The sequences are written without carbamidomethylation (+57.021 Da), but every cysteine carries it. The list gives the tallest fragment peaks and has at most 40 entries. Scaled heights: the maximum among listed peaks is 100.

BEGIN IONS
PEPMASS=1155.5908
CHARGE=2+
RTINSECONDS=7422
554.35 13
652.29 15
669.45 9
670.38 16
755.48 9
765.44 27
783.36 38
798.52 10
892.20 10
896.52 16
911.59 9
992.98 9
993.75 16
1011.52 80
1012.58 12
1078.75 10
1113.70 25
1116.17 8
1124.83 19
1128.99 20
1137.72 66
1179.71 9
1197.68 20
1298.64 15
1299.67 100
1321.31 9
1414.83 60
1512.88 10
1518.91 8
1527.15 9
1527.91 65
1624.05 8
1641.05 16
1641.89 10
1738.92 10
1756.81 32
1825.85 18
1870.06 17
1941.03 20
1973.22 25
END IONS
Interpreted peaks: 554.35 = y5, 652.29 = b6-H2O or y6-NH3, 669.45 = y6, 670.38 = b6, 755.48 = a7, 765.44 = b7-H2O, 783.36 = b7, 798.52 = y7, 896.52 = b8, 911.59 = y8, 1011.52 = b9, 1012.58 = y9, 1113.70 = y10, 1179.71 = b11-H2O, 1197.68 = b11, 1298.64 = b12, 1299.67 = y12, 1414.83 = y13, 1512.88 = b14, 1527.91 = y14, 1641.05 = y15, 1641.89 = b15, 1738.92 = b16-H2O, 1756.81 = b16, 1825.85 = y17, 1870.06 = b17, 1941.03 = b18, 1973.22 = y18
Proposed peptides:
- HTVFGQIIDGETTLEDIANTK(+8.01) (prob. 99%)
Molecular formula: C94[13C]6H160N24[15N]2O36 | Mass error: +1.7 ppm | Share of listed intensity explained: 79% | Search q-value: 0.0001 | From protein: Putative peptidyl-prolyl cis-trans isomerase (SAV0954, Q99VD4) | Location: 157-177 | Observed mass: 2309.167 Da | Residues the ladder does not order: H1-V3, G5-Q6, G10-E11, N19-K21

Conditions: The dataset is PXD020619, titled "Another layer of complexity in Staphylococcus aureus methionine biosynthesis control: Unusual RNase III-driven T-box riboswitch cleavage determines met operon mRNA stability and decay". Species sampled: Staphylococcus aureus subsp. aureus str. Newman. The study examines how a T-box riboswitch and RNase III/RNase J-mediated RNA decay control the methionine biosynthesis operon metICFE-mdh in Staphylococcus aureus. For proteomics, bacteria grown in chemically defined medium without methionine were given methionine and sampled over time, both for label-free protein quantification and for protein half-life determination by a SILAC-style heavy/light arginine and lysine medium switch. The sample was digested using trypsin. Fragmentation method: CID. Fragment tolerance: 0.5 m/z.